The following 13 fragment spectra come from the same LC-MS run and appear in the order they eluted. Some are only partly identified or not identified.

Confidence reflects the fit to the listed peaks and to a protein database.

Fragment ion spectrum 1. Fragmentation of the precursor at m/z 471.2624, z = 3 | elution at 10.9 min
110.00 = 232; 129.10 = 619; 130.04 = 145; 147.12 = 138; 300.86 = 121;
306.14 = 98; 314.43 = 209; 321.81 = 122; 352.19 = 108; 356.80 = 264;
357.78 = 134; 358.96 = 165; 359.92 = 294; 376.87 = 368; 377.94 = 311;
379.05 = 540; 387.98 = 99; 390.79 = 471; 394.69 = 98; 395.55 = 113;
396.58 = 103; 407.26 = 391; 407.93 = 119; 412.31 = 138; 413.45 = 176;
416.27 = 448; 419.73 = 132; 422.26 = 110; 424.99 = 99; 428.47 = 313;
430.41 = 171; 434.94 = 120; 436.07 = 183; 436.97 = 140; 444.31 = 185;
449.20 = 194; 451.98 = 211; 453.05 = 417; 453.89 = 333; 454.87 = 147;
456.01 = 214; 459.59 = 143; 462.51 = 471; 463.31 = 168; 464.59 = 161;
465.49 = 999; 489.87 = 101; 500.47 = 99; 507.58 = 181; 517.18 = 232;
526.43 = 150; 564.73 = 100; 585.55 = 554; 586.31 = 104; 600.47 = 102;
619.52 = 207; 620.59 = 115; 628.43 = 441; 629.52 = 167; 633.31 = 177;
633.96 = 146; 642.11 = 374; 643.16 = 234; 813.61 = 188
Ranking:
#1 KGFHKVMEGIHK as its M+1 isotope [strong, 95%]
Modified residues: none
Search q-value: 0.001
Peak labels:
- y1, 147.12
- y7, 813.61
- y7 2+, 407.26
- y11 2+, 642.11
- y11 3+, 428.47
- b10 3+, 376.87
- y1-H2O, 129.10
- H immonium, 110.00

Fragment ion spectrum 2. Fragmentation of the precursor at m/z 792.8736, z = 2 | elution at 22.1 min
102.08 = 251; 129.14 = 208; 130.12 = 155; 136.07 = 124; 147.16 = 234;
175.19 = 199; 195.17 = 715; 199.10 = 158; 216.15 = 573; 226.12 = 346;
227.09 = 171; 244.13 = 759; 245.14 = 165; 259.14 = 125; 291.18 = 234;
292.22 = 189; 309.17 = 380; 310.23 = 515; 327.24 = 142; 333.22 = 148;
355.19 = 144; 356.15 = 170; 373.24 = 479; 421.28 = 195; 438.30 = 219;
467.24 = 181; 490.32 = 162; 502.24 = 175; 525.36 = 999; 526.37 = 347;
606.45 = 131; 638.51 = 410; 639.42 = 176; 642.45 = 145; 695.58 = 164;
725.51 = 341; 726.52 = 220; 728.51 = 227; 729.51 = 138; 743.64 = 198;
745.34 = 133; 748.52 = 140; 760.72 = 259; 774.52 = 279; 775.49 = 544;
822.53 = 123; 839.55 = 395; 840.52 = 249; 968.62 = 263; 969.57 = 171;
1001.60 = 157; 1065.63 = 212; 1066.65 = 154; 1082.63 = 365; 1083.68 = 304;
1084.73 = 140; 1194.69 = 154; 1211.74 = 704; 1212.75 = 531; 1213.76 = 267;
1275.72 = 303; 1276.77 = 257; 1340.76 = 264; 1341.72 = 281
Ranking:
#1 GHNPLGLM[+15.9949]YHDASR as its M+1 isotope [moderate, 65%]
Peak labels:
- y1, 175.19
- y3, 333.22
- y6, 748.52
- y9, 1065.63
- y11, 1275.72
- y11 2+, 638.51
- y12 2+, 695.58
- b2, 195.17
- b3, 309.17
- b3-H2O, 291.18
- b5-NH3, 502.24
- Y immonium, 136.07
- y9 isotope, 1066.65
- y11 isotope, 1276.77

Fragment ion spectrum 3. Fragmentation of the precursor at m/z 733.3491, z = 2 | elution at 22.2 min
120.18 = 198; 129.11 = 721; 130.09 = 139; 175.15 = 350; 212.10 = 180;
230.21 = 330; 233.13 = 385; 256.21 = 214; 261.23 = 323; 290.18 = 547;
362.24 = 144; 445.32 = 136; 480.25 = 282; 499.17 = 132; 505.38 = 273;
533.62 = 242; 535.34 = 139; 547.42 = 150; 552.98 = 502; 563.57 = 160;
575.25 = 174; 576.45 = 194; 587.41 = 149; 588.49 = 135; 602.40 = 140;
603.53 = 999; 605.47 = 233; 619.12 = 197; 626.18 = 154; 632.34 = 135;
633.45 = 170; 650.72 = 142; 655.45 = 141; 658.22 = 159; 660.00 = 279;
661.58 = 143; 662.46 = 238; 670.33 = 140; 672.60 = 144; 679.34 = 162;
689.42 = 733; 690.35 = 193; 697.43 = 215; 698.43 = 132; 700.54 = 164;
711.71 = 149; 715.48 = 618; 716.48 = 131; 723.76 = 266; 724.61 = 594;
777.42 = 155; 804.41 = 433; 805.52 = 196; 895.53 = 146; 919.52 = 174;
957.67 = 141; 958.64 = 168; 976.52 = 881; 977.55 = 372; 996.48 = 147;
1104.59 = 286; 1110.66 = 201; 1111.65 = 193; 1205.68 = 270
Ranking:
#1 FLTKGDN[+0.9840]NAVDDR [strong, 90%]
#2 FLTKGDNN[+0.9840]AVDDR [very weak, 10%]
The peaks do not settle the modification site.
Modified residues: deamidation on N7
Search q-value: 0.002
Peak labels, assuming the first:
- y1, 175.15
- y2, 290.18
- y5, 575.25
- y6, 689.42
- y7, 804.41
- y8, 919.52
- y9, 976.52
- y10, 1104.59
- y10 2+, 552.98
- y11, 1205.68
- y11 2+, 603.53
- y12 2+, 660.00
- b2, 261.23
- b3, 362.24
- b5, 547.42
- b6, 662.46
- b7, 777.42
- a2, 233.13
- precursor-H2O 2+, 724.61
- y6 isotope, 690.35
- y7 isotope, 805.52
- y9 isotope, 977.55

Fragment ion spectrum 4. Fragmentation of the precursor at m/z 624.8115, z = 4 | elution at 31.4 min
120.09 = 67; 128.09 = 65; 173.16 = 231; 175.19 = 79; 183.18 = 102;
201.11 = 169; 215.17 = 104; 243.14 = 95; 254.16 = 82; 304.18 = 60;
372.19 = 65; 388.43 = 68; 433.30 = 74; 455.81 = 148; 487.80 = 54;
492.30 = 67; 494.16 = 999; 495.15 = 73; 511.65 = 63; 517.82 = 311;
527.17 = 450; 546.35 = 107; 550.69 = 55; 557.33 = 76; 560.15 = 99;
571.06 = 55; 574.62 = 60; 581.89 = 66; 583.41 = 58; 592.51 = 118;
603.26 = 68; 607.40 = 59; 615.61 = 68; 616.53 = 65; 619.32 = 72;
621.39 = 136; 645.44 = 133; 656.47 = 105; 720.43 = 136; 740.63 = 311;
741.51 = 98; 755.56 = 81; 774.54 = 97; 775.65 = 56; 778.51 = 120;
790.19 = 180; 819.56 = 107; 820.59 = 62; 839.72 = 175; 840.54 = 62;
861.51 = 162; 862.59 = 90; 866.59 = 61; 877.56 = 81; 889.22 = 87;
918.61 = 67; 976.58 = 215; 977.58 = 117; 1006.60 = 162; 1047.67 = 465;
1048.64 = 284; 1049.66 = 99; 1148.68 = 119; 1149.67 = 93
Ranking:
#1 NRRPTSESPHSDDVVVVEGM[+15.9949]LR [strong, 90%]
Modified residues: oxidation on M20
Peak labels:
- y1, 175.19
- y4, 492.30
- y5, 621.39
- y6, 720.43
- y7, 819.56
- y8, 918.61
- b10 2+, 581.89
- b13 2+, 740.63
- b13 3+, 494.16
- b14 2+, 790.19
- b14 3+, 527.17
- b15 2+, 839.72
- b15 3+, 560.15
- b16 2+, 889.22
- y5-H2O, 603.26
- y14-H2O 3+, 517.82
- b2-NH3, 254.16
- b5-H2O, 607.40
- a2, 243.14
- b12 3+ or b8-H2O 2+, 455.81
- y7 isotope, 820.59

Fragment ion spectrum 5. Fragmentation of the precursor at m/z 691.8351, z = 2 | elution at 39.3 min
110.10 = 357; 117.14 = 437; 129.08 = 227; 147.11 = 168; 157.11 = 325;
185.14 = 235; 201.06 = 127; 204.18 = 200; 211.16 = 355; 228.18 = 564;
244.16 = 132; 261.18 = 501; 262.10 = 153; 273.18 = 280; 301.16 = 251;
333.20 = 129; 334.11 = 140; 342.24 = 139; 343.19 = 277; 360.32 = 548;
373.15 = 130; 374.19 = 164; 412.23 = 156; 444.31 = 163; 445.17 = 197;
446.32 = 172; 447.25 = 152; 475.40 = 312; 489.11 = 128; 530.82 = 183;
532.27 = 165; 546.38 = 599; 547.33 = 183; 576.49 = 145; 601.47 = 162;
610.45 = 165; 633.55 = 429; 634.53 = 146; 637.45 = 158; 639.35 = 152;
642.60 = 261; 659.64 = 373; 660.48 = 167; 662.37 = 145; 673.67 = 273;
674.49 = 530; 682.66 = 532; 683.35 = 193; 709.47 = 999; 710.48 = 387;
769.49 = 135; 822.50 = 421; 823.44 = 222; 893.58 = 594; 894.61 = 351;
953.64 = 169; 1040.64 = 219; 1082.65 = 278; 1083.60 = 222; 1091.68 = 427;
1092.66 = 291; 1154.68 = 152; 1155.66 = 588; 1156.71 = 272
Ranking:
#1 VQN[+0.9840]M[+15.9949]ALYADVGGK [strong, 95%]
Modified residues: deamidation on N3 and oxidation on M4
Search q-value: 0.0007
Peak labels:
- y1, 147.11
- y2, 204.18
- y3, 261.18
- y4, 360.32
- y5, 475.40
- y6, 546.38
- y7, 709.47
- y8, 822.50
- y9, 893.58
- y10, 1040.64
- y11, 1155.66
- y12 2+, 642.60
- b2, 228.18
- b3, 343.19
- b6, 674.49
- y4-H2O, 342.24
- b2-NH3, 211.16
- precursor-H2O 2+, 682.66
- y6 isotope, 547.33
- y7 isotope, 710.48
- y8 isotope, 823.44
- y9 isotope, 894.61
- y11 isotope, 1156.71

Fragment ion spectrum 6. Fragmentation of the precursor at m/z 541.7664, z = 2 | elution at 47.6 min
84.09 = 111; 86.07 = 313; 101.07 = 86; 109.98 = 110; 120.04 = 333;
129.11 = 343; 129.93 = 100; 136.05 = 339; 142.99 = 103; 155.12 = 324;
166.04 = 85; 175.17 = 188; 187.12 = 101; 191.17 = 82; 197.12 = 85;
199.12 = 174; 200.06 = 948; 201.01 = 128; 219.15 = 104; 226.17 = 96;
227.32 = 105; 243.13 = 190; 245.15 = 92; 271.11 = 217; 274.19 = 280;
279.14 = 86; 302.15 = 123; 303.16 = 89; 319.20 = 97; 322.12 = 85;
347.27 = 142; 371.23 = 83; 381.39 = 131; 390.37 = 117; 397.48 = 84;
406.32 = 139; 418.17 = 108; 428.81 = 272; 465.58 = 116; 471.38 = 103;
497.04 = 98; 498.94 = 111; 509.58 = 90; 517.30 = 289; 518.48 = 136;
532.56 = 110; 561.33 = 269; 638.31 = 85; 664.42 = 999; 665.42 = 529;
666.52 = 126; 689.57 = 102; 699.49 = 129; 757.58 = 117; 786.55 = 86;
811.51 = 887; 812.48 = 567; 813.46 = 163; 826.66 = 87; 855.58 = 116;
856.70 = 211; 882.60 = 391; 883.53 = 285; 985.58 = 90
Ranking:
#1 AGAAFFN[+0.9840]EVR [strong, 85%]
Modified residues: deamidation on N7
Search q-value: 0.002
Peak labels:
- y1, 175.17
- y2, 274.19
- y5, 665.42
- y6, 812.48
- b2, 129.11
- b3, 200.06
- b4, 271.11
- b5, 418.17
- a2, 101.07
- a4, 243.13
- F immonium, 120.04
- y5 isotope, 666.52
- y6 isotope, 813.46

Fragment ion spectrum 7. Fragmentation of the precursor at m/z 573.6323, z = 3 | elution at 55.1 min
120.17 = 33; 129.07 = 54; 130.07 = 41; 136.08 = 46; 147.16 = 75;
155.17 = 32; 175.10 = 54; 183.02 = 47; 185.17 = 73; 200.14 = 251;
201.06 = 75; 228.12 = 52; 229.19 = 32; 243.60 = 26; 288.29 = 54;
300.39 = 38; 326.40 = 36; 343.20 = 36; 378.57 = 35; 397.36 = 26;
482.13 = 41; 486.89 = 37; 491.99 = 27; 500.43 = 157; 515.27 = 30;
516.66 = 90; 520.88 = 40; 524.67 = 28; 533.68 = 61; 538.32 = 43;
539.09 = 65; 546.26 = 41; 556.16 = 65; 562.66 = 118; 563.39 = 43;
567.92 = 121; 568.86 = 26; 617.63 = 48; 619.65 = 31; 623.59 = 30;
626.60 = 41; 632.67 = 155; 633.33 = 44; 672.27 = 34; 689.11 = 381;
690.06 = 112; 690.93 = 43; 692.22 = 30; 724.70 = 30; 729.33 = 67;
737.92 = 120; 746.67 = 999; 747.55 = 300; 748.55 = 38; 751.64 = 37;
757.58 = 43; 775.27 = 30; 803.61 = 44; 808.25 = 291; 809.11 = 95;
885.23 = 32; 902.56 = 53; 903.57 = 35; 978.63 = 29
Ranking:
#1 NLDIERPTYTNLNR [strong, 90%]
Modified residues: none
Peak labels:
- y1, 175.10
- y8, 978.63
- y10 2+, 632.67
- y11 2+, 689.11
- y12 2+, 746.67
- b2, 228.12
- b3, 343.20
- a2, 200.14
- Y immonium, 136.08

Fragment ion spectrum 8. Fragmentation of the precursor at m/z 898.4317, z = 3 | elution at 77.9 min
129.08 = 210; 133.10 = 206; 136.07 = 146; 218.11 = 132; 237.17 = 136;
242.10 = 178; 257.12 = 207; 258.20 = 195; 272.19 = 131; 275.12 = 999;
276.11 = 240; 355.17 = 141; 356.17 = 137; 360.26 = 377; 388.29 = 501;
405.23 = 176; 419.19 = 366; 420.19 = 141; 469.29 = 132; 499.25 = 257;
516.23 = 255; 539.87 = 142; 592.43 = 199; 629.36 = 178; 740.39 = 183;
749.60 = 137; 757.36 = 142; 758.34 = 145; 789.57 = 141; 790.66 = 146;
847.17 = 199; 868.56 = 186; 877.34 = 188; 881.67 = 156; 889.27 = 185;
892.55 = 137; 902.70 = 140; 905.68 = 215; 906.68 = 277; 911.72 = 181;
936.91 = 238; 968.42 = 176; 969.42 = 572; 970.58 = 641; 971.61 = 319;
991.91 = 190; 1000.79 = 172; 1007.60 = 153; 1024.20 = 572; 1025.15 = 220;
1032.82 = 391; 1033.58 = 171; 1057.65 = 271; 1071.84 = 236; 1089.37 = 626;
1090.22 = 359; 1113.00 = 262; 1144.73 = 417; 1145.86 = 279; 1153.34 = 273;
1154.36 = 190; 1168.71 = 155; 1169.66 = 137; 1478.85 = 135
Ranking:
#1 C[+57.0215]GGLQLQNEDVYM[+15.9949]ATKFEGFIQK as its M+1 isotope [very strong, 99%]
Modified residues: carbamidomethylation on C1 and oxidation on M13
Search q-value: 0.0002
Peak labels:
- y3, 388.29
- y5, 592.43
- y7, 868.56
- y10, 1168.71
- y12, 1478.85
- y14 2+, 847.17
- y15 2+, 911.72
- y16 2+, 968.42
- y17 2+, 1032.82
- y18 2+, 1089.37
- b2, 218.11
- b5, 516.23
- b6, 629.36
- b7, 757.36
- b5-NH3, 499.25
- a1, 133.10
- b3-H2O or y2-H2O, 257.12
- b3 or y2, 275.12
- y13 2+ or b14-H2O 2+, 789.57
- y19 2+ or b20 2+, 1153.34
- Y immonium, 136.07
- y10 isotope, 1169.66

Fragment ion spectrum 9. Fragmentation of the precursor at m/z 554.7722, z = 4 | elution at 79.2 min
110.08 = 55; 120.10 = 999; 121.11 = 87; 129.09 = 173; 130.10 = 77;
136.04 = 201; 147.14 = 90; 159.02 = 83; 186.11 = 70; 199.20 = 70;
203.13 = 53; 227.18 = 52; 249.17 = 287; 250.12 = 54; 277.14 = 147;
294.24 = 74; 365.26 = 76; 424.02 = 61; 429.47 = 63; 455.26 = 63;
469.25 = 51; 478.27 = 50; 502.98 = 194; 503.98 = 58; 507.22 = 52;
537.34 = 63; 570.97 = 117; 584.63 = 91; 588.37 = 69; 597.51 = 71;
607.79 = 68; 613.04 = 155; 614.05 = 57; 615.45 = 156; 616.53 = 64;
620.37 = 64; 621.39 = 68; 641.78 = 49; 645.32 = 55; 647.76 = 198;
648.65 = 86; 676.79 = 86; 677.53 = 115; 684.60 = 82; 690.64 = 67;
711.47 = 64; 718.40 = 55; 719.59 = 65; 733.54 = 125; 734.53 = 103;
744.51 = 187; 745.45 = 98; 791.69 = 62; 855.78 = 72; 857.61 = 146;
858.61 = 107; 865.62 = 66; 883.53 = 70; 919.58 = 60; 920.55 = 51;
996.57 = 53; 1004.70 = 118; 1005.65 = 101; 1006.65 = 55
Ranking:
#1 FETEKNN[+0.9840]GAGYFLEHLAFK [moderate, 80%]
#2 FETEKN[+0.9840]NGAGYFLEHLAFK [very weak, 15%]
The peaks do not settle the modification site.
Peak labels, assuming the first:
- y1, 147.14
- y2, 294.24
- y3, 365.26
- y5, 615.45
- y6, 744.51
- y7, 857.61
- y7 2+, 429.47
- y8, 1004.70
- y8 2+, 502.98
- y9 2+, 584.63
- y10 2+, 613.04
- y12 2+, 676.79
- y14 2+, 791.69
- y15 3+, 570.97
- b2, 277.14
- b4, 507.22
- y1-H2O, 129.09
- y5-H2O, 597.51
- a2, 249.17
- H immonium, 110.08
- F immonium, 120.10
- Y immonium, 136.04
- y5 isotope, 616.53
- y6 isotope, 745.45

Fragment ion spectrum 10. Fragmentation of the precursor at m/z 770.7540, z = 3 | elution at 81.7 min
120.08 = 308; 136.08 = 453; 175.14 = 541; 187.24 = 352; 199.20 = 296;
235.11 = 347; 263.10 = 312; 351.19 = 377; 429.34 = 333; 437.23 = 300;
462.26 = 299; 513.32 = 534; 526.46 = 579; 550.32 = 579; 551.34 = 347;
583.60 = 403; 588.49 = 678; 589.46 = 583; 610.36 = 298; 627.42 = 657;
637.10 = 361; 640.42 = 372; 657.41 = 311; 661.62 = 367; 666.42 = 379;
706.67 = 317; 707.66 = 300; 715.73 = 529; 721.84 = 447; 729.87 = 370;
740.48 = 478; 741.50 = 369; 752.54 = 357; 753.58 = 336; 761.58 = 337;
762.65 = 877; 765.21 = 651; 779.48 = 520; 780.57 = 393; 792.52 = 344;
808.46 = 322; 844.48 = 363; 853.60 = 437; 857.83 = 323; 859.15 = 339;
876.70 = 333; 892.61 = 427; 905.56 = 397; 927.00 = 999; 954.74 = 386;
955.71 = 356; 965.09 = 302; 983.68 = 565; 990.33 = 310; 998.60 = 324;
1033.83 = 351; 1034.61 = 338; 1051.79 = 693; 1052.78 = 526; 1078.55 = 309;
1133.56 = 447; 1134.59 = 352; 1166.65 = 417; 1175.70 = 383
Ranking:
#1 FPTLTNIN[+0.9840]ENNPTLLNPIKR [very weak, 30%]
#2 FPTLTNINENN[+0.9840]PTLLNPIKR [very weak, 30%]
#3 FPTLTN[+0.9840]INENNPTLLNPIKR [very weak, 25%]
#4 FPTLTNINEN[+0.9840]NPTLLNPIKR [very weak, 10%]
The peaks do not settle the modification site.
Peak labels, assuming the first:
- y1, 175.14
- y4, 513.32
- y5, 627.42
- y6, 740.48
- y7, 853.60
- y8, 954.74
- y9, 1051.79
- y10 2+, 583.60
- y11 2+, 640.42
- y13 2+, 762.65
- y18 2+, 1033.83
- y5-NH3, 610.36
- F immonium, 120.08
- y9 isotope, 1052.78

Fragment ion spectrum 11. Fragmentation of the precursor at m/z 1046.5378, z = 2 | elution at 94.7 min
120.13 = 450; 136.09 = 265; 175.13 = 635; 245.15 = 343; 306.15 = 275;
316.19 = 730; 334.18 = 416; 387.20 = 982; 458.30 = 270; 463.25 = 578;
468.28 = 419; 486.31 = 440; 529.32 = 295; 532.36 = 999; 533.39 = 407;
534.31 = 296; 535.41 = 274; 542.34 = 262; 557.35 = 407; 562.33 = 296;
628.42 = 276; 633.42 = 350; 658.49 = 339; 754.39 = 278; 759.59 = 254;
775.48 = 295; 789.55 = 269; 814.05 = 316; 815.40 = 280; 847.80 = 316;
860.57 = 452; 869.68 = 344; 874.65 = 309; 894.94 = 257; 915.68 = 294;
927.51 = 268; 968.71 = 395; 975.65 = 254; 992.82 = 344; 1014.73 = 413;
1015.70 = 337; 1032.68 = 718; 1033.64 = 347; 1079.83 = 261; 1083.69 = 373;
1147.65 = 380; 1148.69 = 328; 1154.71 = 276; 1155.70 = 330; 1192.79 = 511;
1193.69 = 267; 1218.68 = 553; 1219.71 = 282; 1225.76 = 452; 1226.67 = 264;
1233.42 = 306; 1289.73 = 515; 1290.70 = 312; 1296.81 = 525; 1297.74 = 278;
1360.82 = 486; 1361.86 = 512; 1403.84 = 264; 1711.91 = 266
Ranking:
#1 FVPFAAVAAAN[+0.9840]C[+57.0215]INIPLM[+15.9949]R [strong, 90%]
#2 FVPFAAVAAANC[+57.0215]IN[+0.9840]IPLM[+15.9949]R [very weak, 5%]
The peaks do not settle the modification site.
Modified residues: deamidation on N11, carbamidomethylation on C12 and oxidation on M18
Peak labels, assuming the first:
- y1, 175.13
- y4, 532.36
- y6, 759.59
- y8, 1032.68
- y9, 1147.65
- y10, 1218.68
- y11, 1289.73
- y12, 1360.82
- b5, 562.33
- b6, 633.42
- b9, 874.65
- y5-NH3, 628.42
- b10-H2O, 927.51
- a3, 316.19
- a8, 775.48
- y4 isotope, 533.39
- y8 isotope, 1033.64
- y9 isotope, 1148.69
- y10 isotope, 1219.71
- y11 isotope, 1290.70
- y12 isotope, 1361.86

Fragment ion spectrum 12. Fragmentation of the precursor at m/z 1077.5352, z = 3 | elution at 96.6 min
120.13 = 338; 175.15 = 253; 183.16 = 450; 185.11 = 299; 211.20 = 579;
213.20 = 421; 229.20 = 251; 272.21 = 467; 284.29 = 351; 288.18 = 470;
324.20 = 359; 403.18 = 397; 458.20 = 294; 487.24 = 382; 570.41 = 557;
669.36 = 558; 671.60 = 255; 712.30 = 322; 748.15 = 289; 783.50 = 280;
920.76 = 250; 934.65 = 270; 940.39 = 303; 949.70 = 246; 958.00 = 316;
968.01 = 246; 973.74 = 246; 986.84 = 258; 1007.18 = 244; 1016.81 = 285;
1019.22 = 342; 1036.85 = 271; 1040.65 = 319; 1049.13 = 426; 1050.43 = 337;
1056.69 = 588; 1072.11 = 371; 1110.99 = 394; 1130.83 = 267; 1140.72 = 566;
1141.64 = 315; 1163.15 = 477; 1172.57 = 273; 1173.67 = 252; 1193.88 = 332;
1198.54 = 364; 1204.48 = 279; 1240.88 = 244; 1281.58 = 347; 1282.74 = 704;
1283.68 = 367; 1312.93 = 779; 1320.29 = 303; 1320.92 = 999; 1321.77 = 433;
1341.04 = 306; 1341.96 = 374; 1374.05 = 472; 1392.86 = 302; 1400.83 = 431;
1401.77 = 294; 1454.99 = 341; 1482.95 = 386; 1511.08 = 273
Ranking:
#1 LVAFC[+57.0215]PFASSQVALEN[+0.9840]ANAVSEGVVHEDLR [weak, 55%]
#2 LVAFC[+57.0215]PFASSQVALENAN[+0.9840]AVSEGVVHEDLR [very weak, 15%]
#3 LVAFC[+57.0215]PFASSQ[+0.9840]VALENANAVSEGVVHEDLR [very weak, 10%]
The peaks do not settle the modification site.
Peak labels, assuming the first:
- y1, 175.15
- y2, 288.18
- y3, 403.18
- y5, 669.36
- y10, 1140.72
- y22 2+, 1163.15
- y23 2+, 1198.54
- y25 2+, 1320.92
- y26 2+, 1400.83
- y28 3+, 1007.18
- b2, 213.20
- b3, 284.29
- b25 2+, 1281.58
- a2, 185.11
- F immonium, 120.13
- y10 isotope, 1141.64

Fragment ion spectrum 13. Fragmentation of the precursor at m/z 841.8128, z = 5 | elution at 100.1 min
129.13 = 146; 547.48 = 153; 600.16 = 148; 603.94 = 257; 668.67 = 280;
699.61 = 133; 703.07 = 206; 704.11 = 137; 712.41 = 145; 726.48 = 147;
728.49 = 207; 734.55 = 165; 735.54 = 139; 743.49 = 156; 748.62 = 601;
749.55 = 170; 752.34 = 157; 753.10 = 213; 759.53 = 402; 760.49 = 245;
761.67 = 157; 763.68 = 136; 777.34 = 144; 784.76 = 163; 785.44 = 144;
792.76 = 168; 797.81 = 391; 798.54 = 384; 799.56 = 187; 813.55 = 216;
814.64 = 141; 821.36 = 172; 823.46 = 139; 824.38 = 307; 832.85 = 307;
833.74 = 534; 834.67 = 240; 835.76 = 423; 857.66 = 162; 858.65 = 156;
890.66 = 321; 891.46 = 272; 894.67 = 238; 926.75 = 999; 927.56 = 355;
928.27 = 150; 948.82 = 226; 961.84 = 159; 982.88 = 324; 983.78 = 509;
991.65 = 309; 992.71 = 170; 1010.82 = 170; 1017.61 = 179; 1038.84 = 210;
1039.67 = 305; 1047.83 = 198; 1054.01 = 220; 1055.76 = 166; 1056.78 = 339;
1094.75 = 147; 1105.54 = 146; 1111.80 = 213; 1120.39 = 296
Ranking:
#1 AAATDHRQELIEC[+57.0215]VANSDEQLGEM[+15.9949]FLEEKIPSISDLK as its M+2 isotope [strong, 90%]
Modified residues: carbamidomethylation on C13 and oxidation on M24
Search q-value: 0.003
Peak labels:
- y7, 759.53
- y16 2+, 926.75
- y19 2+, 1111.80
- b10 2+, 547.48
- b11 2+, 603.94
- b12 2+, 668.67
- b13 2+, 748.62
- b14 2+, 797.81
- b16 2+, 890.66
- b18 2+, 991.65
- b20 2+, 1120.39
- y1-H2O, 129.13
- a8, 823.46
- b15 2+ or y14 2+, 833.74
- y7 isotope, 760.49

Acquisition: Proteins were digested with trypsin. Recorded on Orbitrap Eclipse. Fragments were measured at unit resolution, so match them within 0.5 m/z.